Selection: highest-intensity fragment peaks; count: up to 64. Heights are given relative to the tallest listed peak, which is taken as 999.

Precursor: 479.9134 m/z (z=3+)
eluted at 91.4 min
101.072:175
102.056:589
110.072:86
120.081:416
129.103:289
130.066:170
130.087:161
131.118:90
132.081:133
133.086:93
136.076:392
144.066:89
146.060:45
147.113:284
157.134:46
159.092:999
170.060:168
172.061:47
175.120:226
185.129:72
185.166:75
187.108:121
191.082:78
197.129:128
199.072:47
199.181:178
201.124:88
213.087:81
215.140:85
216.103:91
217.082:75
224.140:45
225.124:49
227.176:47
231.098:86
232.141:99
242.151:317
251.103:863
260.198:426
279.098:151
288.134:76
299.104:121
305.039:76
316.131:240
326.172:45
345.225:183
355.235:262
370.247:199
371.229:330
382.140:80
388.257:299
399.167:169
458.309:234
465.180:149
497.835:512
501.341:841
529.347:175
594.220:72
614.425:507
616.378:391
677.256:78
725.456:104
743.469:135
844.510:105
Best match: DYWETELLQLK - almost certain, 99%
Modified residues: none; Share of listed intensity explained: 64%; Protein's organism: Homo sapiens; Order not fixed by the main ion series: D1-Y2
Interpreted peaks: 101.072 (Imm-Q), 102.056 (Imm-E), 129.103 (y1-18), 130.087 (y1-17), 136.076 (Imm-Y), 147.113 (y1), 159.092 (Imm-W), 199.181 (int. LL-28), 213.087 (int. ET-18), 227.176 (int. LL), 231.098 (int. ET), 242.151 (int. LQ), 251.103 (a2), 260.198 (y2), 279.098 (b2), 288.134 (int. WE-28), 316.131 (int. WE), 355.235 (int. LLQ), 370.247 (y3-18), 371.229 (y3-17), 388.257 (y3), 465.180 (b3), 501.341 (y4), 594.220 (b4), 614.425 (y5), 677.256 (b5-18), 725.456 (y6-18), 743.469 (y6), 844.510 (y7)

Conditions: The sample was obtained from Homo sapiens. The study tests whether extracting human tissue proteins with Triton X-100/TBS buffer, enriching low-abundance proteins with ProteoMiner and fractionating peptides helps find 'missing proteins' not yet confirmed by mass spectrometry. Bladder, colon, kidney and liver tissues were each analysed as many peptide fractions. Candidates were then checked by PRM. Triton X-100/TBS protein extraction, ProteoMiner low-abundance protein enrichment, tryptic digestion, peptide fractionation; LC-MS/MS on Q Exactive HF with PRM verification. Sample details: material: kidney tissue; method: LC-MS/MS, Q Exactive HF. Peptides were generated by digestion with trypsin. Fragmentation | HCD.